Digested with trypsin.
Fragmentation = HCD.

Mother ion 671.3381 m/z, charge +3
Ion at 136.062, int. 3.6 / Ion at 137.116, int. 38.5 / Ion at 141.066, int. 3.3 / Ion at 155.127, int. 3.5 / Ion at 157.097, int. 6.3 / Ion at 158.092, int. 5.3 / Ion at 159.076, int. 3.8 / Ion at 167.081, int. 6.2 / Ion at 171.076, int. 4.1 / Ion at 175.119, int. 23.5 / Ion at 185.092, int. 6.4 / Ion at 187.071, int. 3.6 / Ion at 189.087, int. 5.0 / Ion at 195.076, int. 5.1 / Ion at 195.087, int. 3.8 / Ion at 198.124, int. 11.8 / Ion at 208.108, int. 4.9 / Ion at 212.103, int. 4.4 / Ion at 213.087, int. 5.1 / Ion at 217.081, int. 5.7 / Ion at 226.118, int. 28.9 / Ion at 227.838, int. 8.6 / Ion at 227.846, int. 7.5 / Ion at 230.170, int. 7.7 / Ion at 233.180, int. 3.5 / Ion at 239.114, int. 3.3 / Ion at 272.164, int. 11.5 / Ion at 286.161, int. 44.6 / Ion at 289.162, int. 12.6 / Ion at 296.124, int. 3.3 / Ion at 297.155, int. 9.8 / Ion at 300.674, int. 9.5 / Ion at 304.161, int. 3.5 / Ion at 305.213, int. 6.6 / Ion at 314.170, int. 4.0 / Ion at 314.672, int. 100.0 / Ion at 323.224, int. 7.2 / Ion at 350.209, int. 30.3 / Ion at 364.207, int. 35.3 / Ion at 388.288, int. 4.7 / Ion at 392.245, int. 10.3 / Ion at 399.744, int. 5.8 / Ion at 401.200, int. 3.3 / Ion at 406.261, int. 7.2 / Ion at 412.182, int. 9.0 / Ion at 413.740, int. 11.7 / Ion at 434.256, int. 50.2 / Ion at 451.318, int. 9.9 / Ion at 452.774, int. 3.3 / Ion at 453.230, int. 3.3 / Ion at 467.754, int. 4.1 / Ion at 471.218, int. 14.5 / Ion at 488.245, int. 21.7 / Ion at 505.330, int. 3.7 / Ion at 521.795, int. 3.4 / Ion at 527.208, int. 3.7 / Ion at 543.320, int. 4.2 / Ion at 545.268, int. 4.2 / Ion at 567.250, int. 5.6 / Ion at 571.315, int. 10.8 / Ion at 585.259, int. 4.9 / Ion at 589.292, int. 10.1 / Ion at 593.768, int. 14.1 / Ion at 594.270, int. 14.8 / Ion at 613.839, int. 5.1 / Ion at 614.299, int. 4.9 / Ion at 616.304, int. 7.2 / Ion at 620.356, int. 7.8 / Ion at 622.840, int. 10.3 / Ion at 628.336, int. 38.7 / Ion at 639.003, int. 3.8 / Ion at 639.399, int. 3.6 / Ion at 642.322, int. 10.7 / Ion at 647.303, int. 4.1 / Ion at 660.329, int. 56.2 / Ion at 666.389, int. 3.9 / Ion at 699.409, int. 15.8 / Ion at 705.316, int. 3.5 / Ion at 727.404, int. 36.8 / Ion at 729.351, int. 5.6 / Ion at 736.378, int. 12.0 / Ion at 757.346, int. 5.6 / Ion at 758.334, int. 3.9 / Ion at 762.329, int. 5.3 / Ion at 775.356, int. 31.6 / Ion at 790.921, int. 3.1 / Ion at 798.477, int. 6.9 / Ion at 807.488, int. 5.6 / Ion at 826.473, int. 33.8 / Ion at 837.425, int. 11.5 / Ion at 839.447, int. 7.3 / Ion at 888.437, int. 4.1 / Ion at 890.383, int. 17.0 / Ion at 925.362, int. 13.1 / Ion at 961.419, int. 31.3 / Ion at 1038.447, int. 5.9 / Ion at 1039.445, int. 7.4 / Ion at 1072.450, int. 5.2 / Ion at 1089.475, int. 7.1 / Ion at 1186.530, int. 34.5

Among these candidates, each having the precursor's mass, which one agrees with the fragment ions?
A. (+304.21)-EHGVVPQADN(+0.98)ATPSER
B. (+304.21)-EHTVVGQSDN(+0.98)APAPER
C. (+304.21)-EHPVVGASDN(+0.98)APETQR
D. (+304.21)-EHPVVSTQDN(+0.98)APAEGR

Answer A: (+304.21)-EHGVVPQADN(+0.98)ATPSER. Matched b and y ions stand at 20 for A, 5 for B, 5 for C and 4 for D.

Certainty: high, 99%
Peaks accounted for:
314.672  b3++
660.329  y6
434.256  b1
286.161  b2++
628.336  b3
727.404  b4
364.207  b4++
1186.530  y11
826.473  b5
775.356  y7
961.419  y9
226.118  internal PQ
175.119  y1
488.245  y4
890.383  y8
699.409  a4
594.270  y11++ M+1
471.218  y4-NH3
593.768  y11++
198.124  internal PQ-CO
413.740  b5++
571.315  b2
642.322  y6-H2O
589.292  y5
297.155  internal PQA
412.182  internal PQAD
406.261  a1
1089.475  y10
798.477  a5
305.213  intact tag
185.092  internal PS
157.097  internal GV
167.081  internal PS-H2O
217.081  internal SE
757.346  y7-H2O
158.092  y1-NH3
1072.450  y10-NH3
189.087  internal SE-CO
585.259  y11-NH3++
543.320  a2
758.334  y7-NH3
195.087  internal HG
159.076  internal AD-CO
527.208  internal PQADN(+0.98)
187.071  internal AD
304.161  y2